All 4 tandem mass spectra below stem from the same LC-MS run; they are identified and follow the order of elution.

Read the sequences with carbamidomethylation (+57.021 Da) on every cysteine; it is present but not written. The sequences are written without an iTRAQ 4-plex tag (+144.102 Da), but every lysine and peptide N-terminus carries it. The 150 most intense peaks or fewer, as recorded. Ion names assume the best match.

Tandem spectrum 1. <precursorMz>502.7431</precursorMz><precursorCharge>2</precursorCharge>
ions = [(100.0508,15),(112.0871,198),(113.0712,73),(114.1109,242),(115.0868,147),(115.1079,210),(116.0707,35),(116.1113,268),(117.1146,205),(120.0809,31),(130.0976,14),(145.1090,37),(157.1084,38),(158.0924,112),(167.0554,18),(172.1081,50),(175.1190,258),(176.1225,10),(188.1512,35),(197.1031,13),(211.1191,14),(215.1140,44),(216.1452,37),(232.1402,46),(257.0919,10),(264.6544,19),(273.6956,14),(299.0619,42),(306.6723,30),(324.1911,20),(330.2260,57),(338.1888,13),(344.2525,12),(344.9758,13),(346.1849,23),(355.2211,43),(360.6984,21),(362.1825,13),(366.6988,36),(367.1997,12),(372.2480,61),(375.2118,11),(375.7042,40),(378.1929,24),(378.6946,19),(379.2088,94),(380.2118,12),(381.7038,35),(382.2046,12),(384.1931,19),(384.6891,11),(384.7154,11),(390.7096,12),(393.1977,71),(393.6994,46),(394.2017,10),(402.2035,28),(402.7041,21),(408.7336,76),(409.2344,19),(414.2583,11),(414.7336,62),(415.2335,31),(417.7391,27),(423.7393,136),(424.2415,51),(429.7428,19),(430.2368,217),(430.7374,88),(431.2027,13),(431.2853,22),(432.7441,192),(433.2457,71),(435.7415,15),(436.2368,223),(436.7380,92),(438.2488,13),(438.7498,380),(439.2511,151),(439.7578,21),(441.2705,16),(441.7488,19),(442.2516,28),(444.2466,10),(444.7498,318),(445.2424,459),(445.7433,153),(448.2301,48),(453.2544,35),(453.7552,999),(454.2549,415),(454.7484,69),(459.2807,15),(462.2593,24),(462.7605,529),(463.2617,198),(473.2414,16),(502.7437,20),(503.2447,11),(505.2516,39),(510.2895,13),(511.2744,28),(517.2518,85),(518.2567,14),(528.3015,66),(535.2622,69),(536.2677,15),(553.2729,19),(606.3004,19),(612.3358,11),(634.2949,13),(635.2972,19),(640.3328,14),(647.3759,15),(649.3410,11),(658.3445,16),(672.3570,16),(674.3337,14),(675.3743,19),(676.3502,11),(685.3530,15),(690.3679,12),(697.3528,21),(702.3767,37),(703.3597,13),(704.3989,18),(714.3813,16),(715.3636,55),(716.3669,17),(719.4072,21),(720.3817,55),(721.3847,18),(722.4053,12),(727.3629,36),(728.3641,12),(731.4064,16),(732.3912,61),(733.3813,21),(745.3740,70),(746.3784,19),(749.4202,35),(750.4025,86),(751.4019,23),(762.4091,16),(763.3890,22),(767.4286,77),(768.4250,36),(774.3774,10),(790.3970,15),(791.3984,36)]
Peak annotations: 175.1190: y1 +R; 232.1402: y2 +G; 379.2088: y3 +F; 216.1452: b1 +A; 372.2480: b2 +R; 459.2807: b3 +S; 157.1084: y1-H2O; 158.0924: y1-NH3; 215.1140: y2-NH3; 362.1825: y3-NH3; 448.2301: y4-H3PO4; 535.2622: y5-H3PO4; 346.1849: y6-H3PO4^2+; 355.2211: b2-NH3; 441.2705: b3-H2O; 442.2516: b3-NH3; 528.3015: b4-H3PO4; 264.6544: b4-H3PO4^2+; 675.3743: b5-H3PO4; 338.1888: b5-H3PO4^2+; 732.3912: b6-H3PO4; 366.6988: b6-H3PO4^2+; 188.1512: a1; 344.2525: a2; 431.2853: a3; 453.7552: p-H3PO4^2+; 502.7437: p^2+; 112.0871: R-NH3 immonium; 120.0809: F immonium; 145.1090: tag ion; 114.1109: reporter; 115.1079: reporter; 116.1113: reporter; 117.1146: reporter; 176.1225: y1 iso1; 367.1997: b6-H3PO4^2+ iso1; 380.2118: y3 iso1; 454.2549: p-H3PO4^2+ iso1; 503.2447: p^2+ iso1; 536.2677: y5-H3PO4 iso1
Top candidate: ARSS(+79.97)FGR
Probability: 99%
Other candidates: none close

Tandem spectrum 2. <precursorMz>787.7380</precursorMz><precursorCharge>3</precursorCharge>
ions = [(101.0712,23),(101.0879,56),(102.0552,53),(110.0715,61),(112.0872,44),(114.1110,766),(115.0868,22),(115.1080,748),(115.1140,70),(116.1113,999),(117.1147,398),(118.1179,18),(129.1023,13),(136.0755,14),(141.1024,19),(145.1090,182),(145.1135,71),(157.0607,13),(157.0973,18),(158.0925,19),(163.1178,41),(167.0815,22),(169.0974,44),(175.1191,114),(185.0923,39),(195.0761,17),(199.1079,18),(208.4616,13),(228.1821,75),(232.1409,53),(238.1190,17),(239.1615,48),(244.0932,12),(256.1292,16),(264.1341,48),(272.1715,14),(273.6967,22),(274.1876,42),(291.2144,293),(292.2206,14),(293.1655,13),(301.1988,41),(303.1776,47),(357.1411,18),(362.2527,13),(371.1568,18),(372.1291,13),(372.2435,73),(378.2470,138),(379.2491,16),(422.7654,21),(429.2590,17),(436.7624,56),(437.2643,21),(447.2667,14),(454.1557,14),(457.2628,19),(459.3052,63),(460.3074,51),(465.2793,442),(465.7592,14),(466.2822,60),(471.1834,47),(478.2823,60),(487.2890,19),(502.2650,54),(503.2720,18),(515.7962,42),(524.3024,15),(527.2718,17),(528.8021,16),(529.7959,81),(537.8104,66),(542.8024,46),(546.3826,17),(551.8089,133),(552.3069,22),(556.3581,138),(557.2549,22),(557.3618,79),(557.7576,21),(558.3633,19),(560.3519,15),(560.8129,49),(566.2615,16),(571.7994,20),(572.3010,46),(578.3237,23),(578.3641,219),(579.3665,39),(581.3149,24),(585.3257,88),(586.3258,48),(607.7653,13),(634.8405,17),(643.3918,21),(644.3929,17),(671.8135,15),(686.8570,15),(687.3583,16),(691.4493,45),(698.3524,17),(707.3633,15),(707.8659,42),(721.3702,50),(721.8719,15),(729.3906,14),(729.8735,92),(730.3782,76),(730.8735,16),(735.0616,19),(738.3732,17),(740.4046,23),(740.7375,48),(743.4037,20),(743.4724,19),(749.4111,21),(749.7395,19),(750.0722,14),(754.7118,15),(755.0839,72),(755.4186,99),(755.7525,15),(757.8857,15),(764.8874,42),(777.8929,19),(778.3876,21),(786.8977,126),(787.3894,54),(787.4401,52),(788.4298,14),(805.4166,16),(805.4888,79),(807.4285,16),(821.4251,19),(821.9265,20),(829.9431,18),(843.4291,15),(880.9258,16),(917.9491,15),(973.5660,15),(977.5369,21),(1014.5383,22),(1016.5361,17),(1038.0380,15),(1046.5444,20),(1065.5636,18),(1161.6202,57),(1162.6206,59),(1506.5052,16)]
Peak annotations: 291.2144: y1 +K; 378.2470: y2 +S; 465.2793: y3 +S; 578.3641: y4 +L; 691.4493: y5 +L; 805.4888: y6 +N; 977.5369: y8 +GD; 1161.6202: y10 +PS; 581.3149: y10^2+; 274.1876: y1-NH3; 447.2667: y3-H2O; 560.3519: y4-H2O; 687.3583: y12-H2O^2+; 743.4724: b4-H3PO4; 372.2435: b4-H3PO4^2+; 436.7624: b5-H3PO4^2+; 973.5660: b6-H3PO4; 487.2890: b6-H3PO4^2+; 527.2718: b6-H2O^2+; 551.8089: b7-H3PO4^2+; 729.8735: b11-H3PO4^2+; 755.0839: p-H3PO4^3+; 157.0973: PS-CO internal; 167.0815: PS-H2O internal; 185.0923: PS internal; 357.1411: PSGD internal; 371.1568: EPSG internal; 471.1834: PSGDN internal; 102.0552: E immonium; 112.0872: R-NH3 immonium; 145.1090: tag ion; 114.1110: reporter; 115.1080: reporter; 115.1140: reporter; 116.1113: reporter; 117.1147: reporter; 118.1179: reporter iso1; 292.2206: y1 iso1; 379.2491: y2 iso1; 437.2643: b5-H3PO4^2+ iso1; 466.2822: y3 iso1; 552.3069: b7-H3PO4^2+ iso1; 579.3665: y4 iso1; 730.3782: b11-H3PO4^2+ iso1; 730.8735: b11-H3PO4^2+ iso2; 755.4186: p-H3PO4^3+ iso1; 755.7525: p-H3PO4^3+ iso2; 1162.6206: y10 iso1
Top candidate: KRTS(+79.97)ETEPSGDNLLSSK
Probability: 85%
Other candidates: KRT(+79.97)SETEPSGDNLLSSK, probability 10%
These differ only in where the modification sits.

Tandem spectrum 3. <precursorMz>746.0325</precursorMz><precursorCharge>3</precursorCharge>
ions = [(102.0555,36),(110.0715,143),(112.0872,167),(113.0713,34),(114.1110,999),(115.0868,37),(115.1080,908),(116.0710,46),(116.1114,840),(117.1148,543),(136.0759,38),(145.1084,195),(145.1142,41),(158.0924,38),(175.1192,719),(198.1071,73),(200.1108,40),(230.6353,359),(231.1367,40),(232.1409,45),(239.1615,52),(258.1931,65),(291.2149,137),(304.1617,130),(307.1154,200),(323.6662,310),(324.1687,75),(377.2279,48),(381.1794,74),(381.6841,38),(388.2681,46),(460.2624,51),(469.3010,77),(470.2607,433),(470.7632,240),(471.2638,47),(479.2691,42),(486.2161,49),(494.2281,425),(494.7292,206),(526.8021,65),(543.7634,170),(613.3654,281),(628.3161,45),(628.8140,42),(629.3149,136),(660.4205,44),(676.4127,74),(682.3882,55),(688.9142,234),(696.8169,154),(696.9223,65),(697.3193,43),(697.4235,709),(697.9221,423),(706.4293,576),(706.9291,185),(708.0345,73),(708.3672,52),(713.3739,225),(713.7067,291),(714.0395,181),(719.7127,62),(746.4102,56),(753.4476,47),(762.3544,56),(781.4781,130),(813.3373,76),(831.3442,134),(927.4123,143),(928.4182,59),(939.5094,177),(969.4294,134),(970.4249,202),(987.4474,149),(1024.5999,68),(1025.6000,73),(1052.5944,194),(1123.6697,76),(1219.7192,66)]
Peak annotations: 175.1192: y1 +R; 304.1617: y2 +E; 460.2624: y3 +R; 230.6353: y3^2+; 323.6662: y5^2+ +AD; 381.1794: y6^2+ +D; 987.4474: y8 +PE; 494.2281: y8^2+; 543.7634: y9^2+ +V; 158.0924: y1-NH3; 628.3161: y5-H2O; 969.4294: y8-H2O; 970.4249: y8-NH3; 469.3010: b3-H3PO4; 753.4476: b6-H3PO4; 377.2279: b6-H3PO4^2+; 939.5094: b8-H3PO4; 470.2607: b8-H3PO4^2+; 1052.5944: b9-H3PO4; 526.8021: b9-H3PO4^2+; 713.3739: p-H3PO4^3+; 102.0555: E immonium; 112.0872: R-NH3 immonium; 145.1084: tag ion; 114.1110: reporter; 115.1080: reporter; 116.1114: reporter; 117.1148: reporter; 231.1367: y3^2+ iso1; 324.1687: y5^2+ iso1; 381.6841: y6^2+ iso1; 470.7632: b8-H3PO4^2+ iso1; 471.2638: b8-H3PO4^2+ iso2; 494.7292: y8^2+ iso1; 713.7067: p-H3PO4^3+ iso1; 714.0395: p-H3PO4^3+ iso2
Top candidate: RVS(+79.97)LGNEGLVPEDADRER
Probability: 99%
Other candidates: none close

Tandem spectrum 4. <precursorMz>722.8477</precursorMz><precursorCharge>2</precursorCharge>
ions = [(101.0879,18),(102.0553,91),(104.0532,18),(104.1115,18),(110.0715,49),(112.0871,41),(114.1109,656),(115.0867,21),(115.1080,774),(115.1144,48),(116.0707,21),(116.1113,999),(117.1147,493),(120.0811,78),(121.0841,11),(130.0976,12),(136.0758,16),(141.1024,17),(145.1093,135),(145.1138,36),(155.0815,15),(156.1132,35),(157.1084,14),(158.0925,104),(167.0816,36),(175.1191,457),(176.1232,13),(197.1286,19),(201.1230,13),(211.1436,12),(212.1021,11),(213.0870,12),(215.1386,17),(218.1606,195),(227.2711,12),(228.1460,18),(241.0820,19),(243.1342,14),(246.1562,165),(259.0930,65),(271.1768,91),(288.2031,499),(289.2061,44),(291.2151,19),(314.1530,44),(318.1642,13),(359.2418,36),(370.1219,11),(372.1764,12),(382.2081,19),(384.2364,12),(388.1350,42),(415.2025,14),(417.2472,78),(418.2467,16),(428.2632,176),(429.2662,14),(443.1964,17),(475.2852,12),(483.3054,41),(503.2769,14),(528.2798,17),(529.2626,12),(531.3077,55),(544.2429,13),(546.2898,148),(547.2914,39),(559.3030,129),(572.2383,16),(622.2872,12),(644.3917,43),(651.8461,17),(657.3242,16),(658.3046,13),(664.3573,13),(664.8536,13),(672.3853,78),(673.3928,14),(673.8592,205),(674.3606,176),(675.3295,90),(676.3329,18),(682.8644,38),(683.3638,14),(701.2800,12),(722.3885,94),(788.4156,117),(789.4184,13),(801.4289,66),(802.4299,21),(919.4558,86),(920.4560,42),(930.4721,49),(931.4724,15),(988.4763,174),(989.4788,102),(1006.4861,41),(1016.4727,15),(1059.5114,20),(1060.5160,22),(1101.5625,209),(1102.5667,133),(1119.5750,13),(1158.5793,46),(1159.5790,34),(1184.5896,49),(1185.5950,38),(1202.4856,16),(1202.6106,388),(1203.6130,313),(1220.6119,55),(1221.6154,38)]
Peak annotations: 175.1191: y1 +R; 288.2031: y2 +I; 417.2472: y3 +E; 546.2898: y4 +E; 675.3295: y5 +E; 788.4156: y6 +I; 919.4558: y7 +M; 246.1562: b1 +T; 359.2418: b2 +L; 157.1084: y1-H2O; 158.0925: y1-NH3; 271.1768: y2-NH3; 528.2798: y4-H2O; 529.2626: y4-NH3; 657.3242: y5-H2O; 658.3046: y5-NH3; 988.4763: y8-H3PO4; 1101.5625: y9-H3PO4; 428.2632: b3-H3PO4; 559.3030: b4-H3PO4; 672.3853: b5-H3PO4; 801.4289: b6-H3PO4; 930.4721: b7-H3PO4; 1059.5114: b8-H3PO4; 218.1606: a1; 673.8592: p-H3PO4^2+; 215.1386: IE-CO internal; 241.0820: EE-H2O internal; 243.1342: IE internal; 259.0930: EE internal; 370.1219: EEE-H2O internal; 372.1764: IEE internal; 388.1350: EEE internal; 102.0553: E immonium; 104.0532: M immonium; 112.0871: R-NH3 immonium; 145.1093: tag ion; 114.1109: reporter; 115.1080: reporter; 115.1144: reporter; 116.1113: reporter; 117.1147: reporter; 176.1232: y1 iso1; 289.2061: y2 iso1; 418.2467: y3 iso1; 429.2662: b3-H3PO4 iso1; 547.2914: y4 iso1; 673.3928: b5-H3PO4 iso1; 674.3606: p-H3PO4^2+ iso1; 676.3329: y5 iso1; 789.4184: y6 iso1; 802.4299: b6-H3PO4 iso1; 920.4560: y7 iso1; 931.4724: b7-H3PO4 iso1; 989.4788: y8-H3PO4 iso1; 1060.5160: b8-H3PO4 iso1; 1102.5667: y9-H3PO4 iso1
Top candidate: TLS(+79.97)MIEEEIR
Probability: 99%
Other candidates: none close

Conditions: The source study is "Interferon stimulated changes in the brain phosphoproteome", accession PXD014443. The sample is from Mus musculus. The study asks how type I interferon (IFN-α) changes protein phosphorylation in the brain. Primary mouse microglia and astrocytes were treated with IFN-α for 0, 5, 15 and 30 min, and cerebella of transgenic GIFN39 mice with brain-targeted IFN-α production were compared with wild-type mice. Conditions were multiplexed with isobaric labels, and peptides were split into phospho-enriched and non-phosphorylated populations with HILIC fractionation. Sample details: material: primary astrocytes; extract: singly phosphorylated peptides; fraction: 2. Protease for the digest: trypsin. Acquired on Q Exactive.